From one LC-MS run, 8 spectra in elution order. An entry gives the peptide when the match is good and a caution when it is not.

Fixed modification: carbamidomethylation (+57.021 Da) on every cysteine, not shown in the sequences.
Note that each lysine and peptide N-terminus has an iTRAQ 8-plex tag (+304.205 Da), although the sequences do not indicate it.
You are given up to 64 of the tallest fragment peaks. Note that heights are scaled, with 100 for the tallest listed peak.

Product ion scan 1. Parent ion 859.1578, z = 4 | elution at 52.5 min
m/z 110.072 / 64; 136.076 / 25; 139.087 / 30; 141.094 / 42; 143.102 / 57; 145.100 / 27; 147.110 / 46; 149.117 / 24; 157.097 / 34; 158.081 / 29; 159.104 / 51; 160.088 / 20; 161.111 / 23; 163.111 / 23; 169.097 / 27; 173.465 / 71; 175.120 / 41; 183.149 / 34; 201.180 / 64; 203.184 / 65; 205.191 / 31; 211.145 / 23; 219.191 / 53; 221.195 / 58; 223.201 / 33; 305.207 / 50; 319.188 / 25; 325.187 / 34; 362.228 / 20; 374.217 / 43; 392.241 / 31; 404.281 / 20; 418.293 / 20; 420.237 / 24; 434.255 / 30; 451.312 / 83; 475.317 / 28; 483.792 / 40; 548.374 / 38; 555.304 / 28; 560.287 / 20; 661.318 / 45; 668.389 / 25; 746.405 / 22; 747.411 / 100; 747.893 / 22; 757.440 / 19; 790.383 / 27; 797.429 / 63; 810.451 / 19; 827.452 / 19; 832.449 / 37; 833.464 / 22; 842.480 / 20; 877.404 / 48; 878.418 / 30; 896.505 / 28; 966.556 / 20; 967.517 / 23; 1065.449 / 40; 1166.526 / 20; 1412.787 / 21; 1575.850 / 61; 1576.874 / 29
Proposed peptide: SYIEVSP[Oxidation]GLGHMTQQNGFTGMSETADAQR with an M+1 precursor (prob. 0.75); alternatively SYIEVSPGLGHM[Oxidation]TQQNGFTGMSETADAQR with an M+1 precursor (prob. 0.10)
Too few site-determining ions to place the modification firmly.
Annotation, taking the likeliest candidate:
m/z 110.072 / 64 imm H; 136.076 / 25 imm Y; 139.087 / 30 ?; 141.094 / 42 ?; 143.102 / 57 ?; 145.100 / 27 ?; 147.110 / 46 ?; 149.117 / 24 ?; 157.097 / 34 ?; 158.081 / 29 ?; 159.104 / 51 ?; 160.088 / 20 ?; 161.111 / 23 ?; 163.111 / 23 ?; 169.097 / 27 ?; 173.465 / 71 ?; 175.120 / 41 y1; 183.149 / 34 ?; 201.180 / 64 ?; 203.184 / 65 ?; 205.191 / 31 ?; 211.145 / 23 ?; 219.191 / 53 ?; 221.195 / 58 ?; 223.201 / 33 ?; 305.207 / 50 ?; 319.188 / 25 ?; 325.187 / 34 ?; 362.228 / 20 ?; 374.217 / 43 y3; 392.241 / 31 b1; 404.281 / 20 ?; 418.293 / 20 ?; 420.237 / 24 ?; 434.255 / 30 ?; 451.312 / 83 ?; 475.317 / 28 ?; 483.792 / 40 ?; 548.374 / 38 ?; 555.304 / 28 b2; 560.287 / 20 y5; 661.318 / 45 y6; 668.389 / 25 b3; 746.405 / 22 ?; 747.411 / 100 ?; 747.893 / 22 ?; 757.440 / 19 ?; 790.383 / 27 y7; 797.429 / 63 b4; 810.451 / 19 ?; 827.452 / 19 ?; 832.449 / 37 ?; 833.464 / 22 ?; 842.480 / 20 ?; 877.404 / 48 y8; 878.418 / 30 ?; 896.505 / 28 b5; 966.556 / 20 ?; 967.517 / 23 ?; 1065.449 / 40 y10; 1166.526 / 20 y11; 1412.787 / 21 ?; 1575.850 / 61 ?; 1576.874 / 29 ?

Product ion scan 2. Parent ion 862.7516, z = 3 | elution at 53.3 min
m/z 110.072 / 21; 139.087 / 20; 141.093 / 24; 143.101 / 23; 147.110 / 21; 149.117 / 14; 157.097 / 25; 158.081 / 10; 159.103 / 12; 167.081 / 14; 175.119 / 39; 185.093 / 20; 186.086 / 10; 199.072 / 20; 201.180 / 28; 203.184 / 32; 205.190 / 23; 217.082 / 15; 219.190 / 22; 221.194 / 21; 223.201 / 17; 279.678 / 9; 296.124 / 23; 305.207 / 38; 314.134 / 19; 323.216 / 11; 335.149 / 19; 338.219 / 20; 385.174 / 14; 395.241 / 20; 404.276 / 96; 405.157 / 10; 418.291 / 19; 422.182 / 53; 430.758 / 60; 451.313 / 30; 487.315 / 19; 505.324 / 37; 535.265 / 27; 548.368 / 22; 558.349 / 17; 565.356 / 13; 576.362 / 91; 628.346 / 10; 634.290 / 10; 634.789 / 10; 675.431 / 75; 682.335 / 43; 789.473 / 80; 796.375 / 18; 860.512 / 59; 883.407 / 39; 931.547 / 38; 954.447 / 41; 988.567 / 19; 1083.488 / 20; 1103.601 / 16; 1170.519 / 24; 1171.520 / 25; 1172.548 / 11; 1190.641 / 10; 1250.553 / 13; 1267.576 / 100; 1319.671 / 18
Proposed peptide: VTAVNAAGN[Deamidated]SEPSEASNFISCR (prob. 0.90)
PTMs: deamidation on N9
Theoretical neutral mass: 2585.2334 Da
Mass error: -0.2 ppm
Order not shown by the fragments: none
Annotation:
m/z 110.072 / 21 ?; 139.087 / 20 ?; 141.093 / 24 ?; 143.101 / 23 ?; 147.110 / 21 ?; 149.117 / 14 ?; 157.097 / 25 int PS-28; 158.081 / 10 ?; 159.103 / 12 ?; 167.081 / 14 int PS-18; 175.119 / 39 y1; 185.093 / 20 int PS; 186.086 / 10 int NA; 199.072 / 20 int SE-18; 201.180 / 28 ?; 203.184 / 32 ?; 205.190 / 23 ?; 217.082 / 15 int SE; 219.190 / 22 ?; 221.194 / 21 ?; 223.201 / 17 ?; 279.678 / 9 ?; 296.124 / 23 int SEP-18; 305.207 / 38 ?; 314.134 / 19 int SEP; 323.216 / 11 ?; 335.149 / 19 y2; 338.219 / 20 ?; 385.174 / 14 ?; 395.241 / 20 ?; 404.276 / 96 b1; 405.157 / 10 y3-17; 418.291 / 19 ?; 422.182 / 53 y3; 430.758 / 60 ?; 451.313 / 30 ?; 487.315 / 19 b2-18; 505.324 / 37 b2; 535.265 / 27 y4; 548.368 / 22 a3; 558.349 / 17 b3-18; 565.356 / 13 ?; 576.362 / 91 b3; 628.346 / 10 ?; 634.290 / 10 y11^2; 634.789 / 10 y11^2 13C; 675.431 / 75 b4; 682.335 / 43 y5; 789.473 / 80 b5; 796.375 / 18 y6; 860.512 / 59 b6; 883.407 / 39 y7; 931.547 / 38 b7; 954.447 / 41 y8; 988.567 / 19 b8; 1083.488 / 20 y9; 1103.601 / 16 b9; 1170.519 / 24 y10; 1171.520 / 25 y10 13C; 1172.548 / 11 ?; 1190.641 / 10 b10; 1250.553 / 13 y11-17; 1267.576 / 100 y11; 1319.671 / 18 b11

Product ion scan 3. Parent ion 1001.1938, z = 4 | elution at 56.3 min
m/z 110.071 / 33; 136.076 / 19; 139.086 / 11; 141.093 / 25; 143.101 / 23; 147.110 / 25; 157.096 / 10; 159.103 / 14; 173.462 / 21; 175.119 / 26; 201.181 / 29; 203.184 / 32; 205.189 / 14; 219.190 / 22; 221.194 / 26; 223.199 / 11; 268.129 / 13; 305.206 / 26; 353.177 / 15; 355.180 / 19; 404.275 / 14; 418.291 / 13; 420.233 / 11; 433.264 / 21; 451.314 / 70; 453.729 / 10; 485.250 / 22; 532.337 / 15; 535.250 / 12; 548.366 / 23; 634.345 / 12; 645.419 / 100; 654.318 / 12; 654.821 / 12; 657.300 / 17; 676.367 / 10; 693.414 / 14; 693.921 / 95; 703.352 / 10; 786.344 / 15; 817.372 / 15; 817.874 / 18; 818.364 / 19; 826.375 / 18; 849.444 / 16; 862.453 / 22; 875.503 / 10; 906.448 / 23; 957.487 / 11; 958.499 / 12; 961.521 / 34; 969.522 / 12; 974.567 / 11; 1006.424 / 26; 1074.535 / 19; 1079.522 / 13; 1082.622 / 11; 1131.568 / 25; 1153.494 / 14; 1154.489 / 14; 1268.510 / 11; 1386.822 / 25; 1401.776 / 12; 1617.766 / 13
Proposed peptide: unassigned

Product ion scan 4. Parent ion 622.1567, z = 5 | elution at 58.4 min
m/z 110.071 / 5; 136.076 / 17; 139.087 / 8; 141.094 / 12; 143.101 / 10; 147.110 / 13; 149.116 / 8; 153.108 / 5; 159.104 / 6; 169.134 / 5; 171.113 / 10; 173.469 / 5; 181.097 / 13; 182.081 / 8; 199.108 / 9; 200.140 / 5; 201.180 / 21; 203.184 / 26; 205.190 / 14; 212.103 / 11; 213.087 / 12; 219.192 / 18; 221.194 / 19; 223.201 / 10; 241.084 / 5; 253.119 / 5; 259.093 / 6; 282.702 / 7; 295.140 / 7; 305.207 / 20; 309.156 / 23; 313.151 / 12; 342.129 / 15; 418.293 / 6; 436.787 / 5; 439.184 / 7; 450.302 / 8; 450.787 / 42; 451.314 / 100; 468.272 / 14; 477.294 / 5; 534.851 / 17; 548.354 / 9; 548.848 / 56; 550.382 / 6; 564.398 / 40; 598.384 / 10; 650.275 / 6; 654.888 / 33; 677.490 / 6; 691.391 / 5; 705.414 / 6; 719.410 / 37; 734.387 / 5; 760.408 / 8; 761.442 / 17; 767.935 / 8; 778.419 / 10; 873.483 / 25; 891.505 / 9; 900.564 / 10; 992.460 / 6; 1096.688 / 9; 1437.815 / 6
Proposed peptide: YKPVPDEPPNPTNIEEILK with an M+1 precursor (prob. 0.90); alternatively YKPVPDEPPNPTN[Deamidated]IEEILK (prob. 0.05)
A deamidated peptide is hard to tell from a heavier isotope of the unmodified one.
PTMs: only the fixed ones
Theoretical neutral mass: 3104.7526 Da
Order not shown by the fragments: P3-V4, P5-D6, P9-N10, P11-I17
Annotation, taking the likeliest candidate:
m/z 110.071 / 5 ?; 136.076 / 17 imm Y; 139.087 / 8 ?; 141.094 / 12 ?; 143.101 / 10 ?; 147.110 / 13 ?; 149.116 / 8 ?; 153.108 / 5 ?; 159.104 / 6 ?; 169.134 / 5 ?; 171.113 / 10 int PT-28; 173.469 / 5 ?; 181.097 / 13 int PT-18; 182.081 / 8 ?; 199.108 / 9 int PT; 200.140 / 5 ?; 201.180 / 21 ?; 203.184 / 26 ?; 205.190 / 14 ?; 212.103 / 11 int PN; 213.087 / 12 int PD; 219.192 / 18 ?; 221.194 / 19 ?; 223.201 / 10 ?; 241.084 / 5 ?; 253.119 / 5 ?; 259.093 / 6 ?; 282.702 / 7 y2^2; 295.140 / 7 int NPT-18; 305.207 / 20 ?; 309.156 / 23 int PPN; 313.151 / 12 int NPT; 342.129 / 15 int PDE; 418.293 / 6 ?; 436.787 / 5 ?; 439.184 / 7 ?; 450.302 / 8 ?; 450.787 / 42 b2^2; 451.314 / 100 y1; 468.272 / 14 b1; 477.294 / 5 ?; 534.851 / 17 ?; 548.354 / 9 ?; 548.848 / 56 b4^2; 550.382 / 6 ?; 564.398 / 40 y2; 598.384 / 10 ?; 650.275 / 6 int PDEPPN; 654.888 / 33 b6^2; 677.490 / 6 ?; 691.391 / 5 ?; 705.414 / 6 ?; 719.410 / 37 b7^2; 734.387 / 5 ?; 760.408 / 8 ?; 761.442 / 17 ?; 767.935 / 8 b8^2; 778.419 / 10 ?; 873.483 / 25 b10^2; 891.505 / 9 ?; 900.564 / 10 b2; 992.460 / 6 ?; 1096.688 / 9 b4; 1437.815 / 6 b7

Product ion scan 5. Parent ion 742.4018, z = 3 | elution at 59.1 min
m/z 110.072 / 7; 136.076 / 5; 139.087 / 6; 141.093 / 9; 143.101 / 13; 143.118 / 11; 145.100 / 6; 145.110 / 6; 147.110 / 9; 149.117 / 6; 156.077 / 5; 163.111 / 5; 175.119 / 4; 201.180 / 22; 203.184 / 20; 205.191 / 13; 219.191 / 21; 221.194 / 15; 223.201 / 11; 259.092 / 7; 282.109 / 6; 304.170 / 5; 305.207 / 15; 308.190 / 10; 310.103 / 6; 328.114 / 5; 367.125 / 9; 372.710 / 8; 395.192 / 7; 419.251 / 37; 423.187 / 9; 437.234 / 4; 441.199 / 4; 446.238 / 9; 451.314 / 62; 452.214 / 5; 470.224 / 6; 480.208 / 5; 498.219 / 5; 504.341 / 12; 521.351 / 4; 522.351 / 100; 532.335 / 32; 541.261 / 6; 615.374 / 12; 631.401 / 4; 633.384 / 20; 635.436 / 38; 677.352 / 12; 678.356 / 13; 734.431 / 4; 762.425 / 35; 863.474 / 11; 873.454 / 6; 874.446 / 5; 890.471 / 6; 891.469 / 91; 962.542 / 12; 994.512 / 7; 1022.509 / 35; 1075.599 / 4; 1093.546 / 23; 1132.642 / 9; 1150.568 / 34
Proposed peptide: NLTEEMAGLD[Dehydrated]ETIAK (prob. 0.40); alternatively NLTEEMAGLDE[Dehydrated]TIAK (prob. 0.35); alternatively NLTEEMAGLDET[Dehydrated]IAK (prob. 0.10)
Too few site-determining ions to place the modification firmly.
Annotation, taking the likeliest candidate:
m/z 110.072 / 7 ?; 136.076 / 5 ?; 139.087 / 6 ?; 141.093 / 9 ?; 143.101 / 13 ?; 143.118 / 11 ?; 145.100 / 6 ?; 145.110 / 6 ?; 147.110 / 9 ?; 149.117 / 6 ?; 156.077 / 5 ?; 163.111 / 5 ?; 175.119 / 4 ?; 201.180 / 22 ?; 203.184 / 20 ?; 205.191 / 13 ?; 219.191 / 21 ?; 221.194 / 15 ?; 223.201 / 11 ?; 259.092 / 7 int EE; 282.109 / 6 ?; 304.170 / 5 ?; 305.207 / 15 ?; 308.190 / 10 ?; 310.103 / 6 int D[Dehydrated]ET-18; 328.114 / 5 int D[Dehydrated]ET; 367.125 / 9 ?; 372.710 / 8 ?; 395.192 / 7 ?; 419.251 / 37 b1; 423.187 / 9 ?; 437.234 / 4 ?; 441.199 / 4 int LD[Dehydrated]ET; 446.238 / 9 ?; 451.314 / 62 y1; 452.214 / 5 ?; 470.224 / 6 ?; 480.208 / 5 ?; 498.219 / 5 ?; 504.341 / 12 a2; 521.351 / 4 ?; 522.351 / 100 y2; 532.335 / 32 b2; 541.261 / 6 ?; 615.374 / 12 b3-18; 631.401 / 4 ?; 633.384 / 20 b3; 635.436 / 38 y3; 677.352 / 12 ?; 678.356 / 13 ?; 734.431 / 4 a4; 762.425 / 35 b4; 863.474 / 11 a5; 873.454 / 6 b5-18; 874.446 / 5 b5-17; 890.471 / 6 ?; 891.469 / 91 b5; 962.542 / 12 y6; 994.512 / 7 a6; 1022.509 / 35 b6; 1075.599 / 4 ?; 1093.546 / 23 b7; 1132.642 / 9 y8; 1150.568 / 34 b8

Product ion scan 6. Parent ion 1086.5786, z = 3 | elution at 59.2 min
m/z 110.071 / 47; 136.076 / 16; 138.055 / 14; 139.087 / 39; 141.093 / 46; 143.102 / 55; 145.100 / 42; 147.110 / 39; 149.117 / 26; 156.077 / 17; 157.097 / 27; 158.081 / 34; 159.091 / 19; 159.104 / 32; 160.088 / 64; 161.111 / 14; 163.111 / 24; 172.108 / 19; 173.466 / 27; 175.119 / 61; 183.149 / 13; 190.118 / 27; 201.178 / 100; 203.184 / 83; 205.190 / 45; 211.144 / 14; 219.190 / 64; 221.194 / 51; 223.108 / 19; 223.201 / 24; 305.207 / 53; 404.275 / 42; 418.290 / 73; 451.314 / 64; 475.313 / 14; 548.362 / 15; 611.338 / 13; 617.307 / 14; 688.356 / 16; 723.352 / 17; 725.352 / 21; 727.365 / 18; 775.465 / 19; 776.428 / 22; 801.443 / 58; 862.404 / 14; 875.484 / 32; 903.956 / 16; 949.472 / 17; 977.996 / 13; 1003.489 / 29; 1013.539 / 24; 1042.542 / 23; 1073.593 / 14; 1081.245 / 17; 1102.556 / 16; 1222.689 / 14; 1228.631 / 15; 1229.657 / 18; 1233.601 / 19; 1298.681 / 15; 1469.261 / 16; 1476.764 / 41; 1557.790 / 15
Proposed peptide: ISNRPAFMPSEGKMVSDIAGAWQR with an M+1 precursor (prob. 0.90)
PTMs: only the fixed ones
Theoretical neutral mass: 3255.7106 Da
Order not shown by the fragments: S2-R4, P5-M8, P9-K13, S16-D17, G20-Q23
Annotation:
m/z 110.071 / 47 ?; 136.076 / 16 ?; 138.055 / 14 ?; 139.087 / 39 ?; 141.093 / 46 ?; 143.102 / 55 ?; 145.100 / 42 ?; 147.110 / 39 ?; 149.117 / 26 ?; 156.077 / 17 ?; 157.097 / 27 ?; 158.081 / 34 ?; 159.091 / 19 imm W; 159.104 / 32 ?; 160.088 / 64 ?; 161.111 / 14 ?; 163.111 / 24 ?; 172.108 / 19 ?; 173.466 / 27 ?; 175.119 / 61 y1; 183.149 / 13 ?; 190.118 / 27 ?; 201.178 / 100 ?; 203.184 / 83 ?; 205.190 / 45 ?; 211.144 / 14 ?; 219.190 / 64 ?; 221.194 / 51 ?; 223.108 / 19 ?; 223.201 / 24 ?; 305.207 / 53 ?; 404.275 / 42 ?; 418.290 / 73 b1; 451.314 / 64 ?; 475.313 / 14 ?; 548.362 / 15 ?; 611.338 / 13 b8^2; 617.307 / 14 y5; 688.356 / 16 y6; 723.352 / 17 ?; 725.352 / 21 ?; 727.365 / 18 ?; 775.465 / 19 b4; 776.428 / 22 ?; 801.443 / 58 y7; 862.404 / 14 ?; 875.484 / 32 ?; 903.956 / 16 ?; 949.472 / 17 ?; 977.996 / 13 ?; 1003.489 / 29 y9; 1013.539 / 24 ?; 1042.542 / 23 ?; 1073.593 / 14 b7-17; 1081.245 / 17 ?; 1102.556 / 16 y10; 1222.689 / 14 ?; 1228.631 / 15 b17^2; 1229.657 / 18 ?; 1233.601 / 19 y11; 1298.681 / 15 ?; 1469.261 / 16 b22-17^2; 1476.764 / 41 ?; 1557.790 / 15 ?

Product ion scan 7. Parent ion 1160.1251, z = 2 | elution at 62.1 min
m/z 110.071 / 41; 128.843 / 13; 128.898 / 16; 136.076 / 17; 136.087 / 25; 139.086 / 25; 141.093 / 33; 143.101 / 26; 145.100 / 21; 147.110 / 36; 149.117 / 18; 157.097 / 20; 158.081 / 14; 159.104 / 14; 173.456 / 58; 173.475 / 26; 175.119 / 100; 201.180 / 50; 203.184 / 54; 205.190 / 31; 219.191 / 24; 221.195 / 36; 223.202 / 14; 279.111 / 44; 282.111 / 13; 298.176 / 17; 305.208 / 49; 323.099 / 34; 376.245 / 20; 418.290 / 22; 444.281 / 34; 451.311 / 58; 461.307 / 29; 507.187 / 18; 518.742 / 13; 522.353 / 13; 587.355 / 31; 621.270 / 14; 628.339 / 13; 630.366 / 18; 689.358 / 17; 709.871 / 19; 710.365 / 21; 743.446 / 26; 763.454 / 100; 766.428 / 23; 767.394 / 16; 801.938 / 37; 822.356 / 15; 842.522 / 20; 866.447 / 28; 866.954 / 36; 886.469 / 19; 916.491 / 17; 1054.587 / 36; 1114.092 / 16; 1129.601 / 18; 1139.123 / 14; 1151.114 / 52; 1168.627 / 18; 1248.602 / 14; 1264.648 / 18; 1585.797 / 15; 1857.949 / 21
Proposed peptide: RWLVMCNPGLAEVIAER with an M+1 precursor (prob. 0.85)
PTMs: only the fixed ones
Theoretical neutral mass: 2317.2342 Da
Order not shown by the fragments: W2-C6, P8-G9, L10-A11, V13-E16
Annotation:
m/z 110.071 / 41 ?; 128.843 / 13 ?; 128.898 / 16 ?; 136.076 / 17 ?; 136.087 / 25 ?; 139.086 / 25 ?; 141.093 / 33 ?; 143.101 / 26 ?; 145.100 / 21 ?; 147.110 / 36 ?; 149.117 / 18 ?; 157.097 / 20 ?; 158.081 / 14 ?; 159.104 / 14 ?; 173.456 / 58 ?; 173.475 / 26 ?; 175.119 / 100 y1; 201.180 / 50 ?; 203.184 / 54 ?; 205.190 / 31 ?; 219.191 / 24 ?; 221.195 / 36 ?; 223.202 / 14 ?; 279.111 / 44 ?; 282.111 / 13 ?; 298.176 / 17 ?; 305.208 / 49 ?; 323.099 / 34 ?; 376.245 / 20 ?; 418.290 / 22 ?; 444.281 / 34 ?; 451.311 / 58 ?; 461.307 / 29 b1; 507.187 / 18 ?; 518.742 / 13 ?; 522.353 / 13 ?; 587.355 / 31 y5; 621.270 / 14 ?; 628.339 / 13 ?; 630.366 / 18 b2-17; 689.358 / 17 ?; 709.871 / 19 b9^2; 710.365 / 21 ?; 743.446 / 26 b3-17; 763.454 / 100 ?; 766.428 / 23 ?; 767.394 / 16 ?; 801.938 / 37 b11^2; 822.356 / 15 ?; 842.522 / 20 b4-17; 866.447 / 28 b12^2; 866.954 / 36 b12^2 13C; 886.469 / 19 ?; 916.491 / 17 ?; 1054.587 / 36 y10; 1114.092 / 16 ?; 1129.601 / 18 ?; 1139.123 / 14 ?; 1151.114 / 52 prec-17^2; 1168.627 / 18 y11; 1248.602 / 14 ?; 1264.648 / 18 b7; 1585.797 / 15 ?; 1857.949 / 21 y16

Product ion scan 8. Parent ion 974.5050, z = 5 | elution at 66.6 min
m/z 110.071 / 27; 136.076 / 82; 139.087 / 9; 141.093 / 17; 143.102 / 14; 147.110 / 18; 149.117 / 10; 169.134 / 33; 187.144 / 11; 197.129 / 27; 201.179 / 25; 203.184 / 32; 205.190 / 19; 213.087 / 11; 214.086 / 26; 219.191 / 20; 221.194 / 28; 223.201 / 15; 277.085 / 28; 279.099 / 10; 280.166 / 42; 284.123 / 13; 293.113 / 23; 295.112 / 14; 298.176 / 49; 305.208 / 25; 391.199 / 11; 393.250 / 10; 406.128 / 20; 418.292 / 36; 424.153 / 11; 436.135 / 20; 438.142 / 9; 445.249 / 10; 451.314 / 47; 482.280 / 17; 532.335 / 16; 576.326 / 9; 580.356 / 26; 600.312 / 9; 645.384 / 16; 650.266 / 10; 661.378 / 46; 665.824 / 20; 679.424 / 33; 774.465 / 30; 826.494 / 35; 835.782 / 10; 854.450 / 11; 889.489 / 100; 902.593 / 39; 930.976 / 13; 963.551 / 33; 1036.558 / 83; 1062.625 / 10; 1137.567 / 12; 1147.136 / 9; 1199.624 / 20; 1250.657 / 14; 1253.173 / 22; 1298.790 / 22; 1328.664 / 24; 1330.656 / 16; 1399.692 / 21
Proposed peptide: LNEIDFYEAFM[Oxidation]EEPVTIPDKPNSEEEIVHFVEK with an M+2 precursor (prob. 0.65); alternatively LNEIDFYEAFMEEP[Oxidation]VTIPDKPNSEEEIVHFVEK with an M+2 precursor (prob. 0.25)
Too few site-determining ions to place the modification firmly.
Annotation, taking the likeliest candidate:
m/z 110.071 / 27 imm H; 136.076 / 82 imm Y; 139.087 / 9 ?; 141.093 / 17 ?; 143.102 / 14 ?; 147.110 / 18 ?; 149.117 / 10 ?; 169.134 / 33 int PV-28; 187.144 / 11 ?; 197.129 / 27 int PV; 201.179 / 25 ?; 203.184 / 32 ?; 205.190 / 19 ?; 213.087 / 11 int PD; 214.086 / 26 ?; 219.191 / 20 ?; 221.194 / 28 ?; 223.201 / 15 ?; 277.085 / 28 int M[Oxidation]E; 279.099 / 10 ?; 280.166 / 42 int PVT-18; 284.123 / 13 ?; 293.113 / 23 int YE; 295.112 / 14 int FM[Oxidation]; 298.176 / 49 int PVT; 305.208 / 25 ?; 391.199 / 11 ?; 393.250 / 10 ?; 406.128 / 20 int M[Oxidation]EE; 418.292 / 36 b1; 424.153 / 11 int FM[Oxidation]E; 436.135 / 20 ?; 438.142 / 9 ?; 445.249 / 10 ?; 451.314 / 47 y1; 482.280 / 17 y5^2; 532.335 / 16 b2; 576.326 / 9 ?; 580.356 / 26 y2; 600.312 / 9 ?; 645.384 / 16 int PDK; 650.266 / 10 ?; 661.378 / 46 b3; 665.824 / 20 ?; 679.424 / 33 y3; 774.465 / 30 b4; 826.494 / 35 y4; 835.782 / 10 y16^3; 854.450 / 11 ?; 889.489 / 100 b5; 902.593 / 39 ?; 930.976 / 13 y13^2; 963.551 / 33 y5; 1036.558 / 83 b6; 1062.625 / 10 y6; 1137.567 / 12 ?; 1147.136 / 9 y14^2; 1199.624 / 20 b7; 1250.657 / 14 ?; 1253.173 / 22 y16^2; 1298.790 / 22 ?; 1328.664 / 24 b8; 1330.656 / 16 ?; 1399.692 / 21 b9

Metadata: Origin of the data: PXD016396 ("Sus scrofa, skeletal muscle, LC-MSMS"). Species: Sus scrofa domesticus. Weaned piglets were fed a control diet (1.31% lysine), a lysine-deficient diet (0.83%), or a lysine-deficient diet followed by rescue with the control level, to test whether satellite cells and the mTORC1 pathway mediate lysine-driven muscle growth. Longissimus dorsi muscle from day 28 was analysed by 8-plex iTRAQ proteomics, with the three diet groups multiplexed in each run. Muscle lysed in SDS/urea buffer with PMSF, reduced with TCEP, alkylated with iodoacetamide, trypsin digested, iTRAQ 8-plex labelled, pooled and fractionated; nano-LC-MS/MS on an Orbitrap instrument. Conditions of this sample: run type: fraction series; strain: Duroc x Landrace x Large White crossbred; material: longissimus dorsi skeletal muscle; multiplexed diets: control (1.31% lysine), lysine deficiency (0.83% lysine), lysine rescue, pooled reference; fraction: 12. Digestion was done with trypsin. Fragmentation: HCD; instrument: Orbitrap Fusion.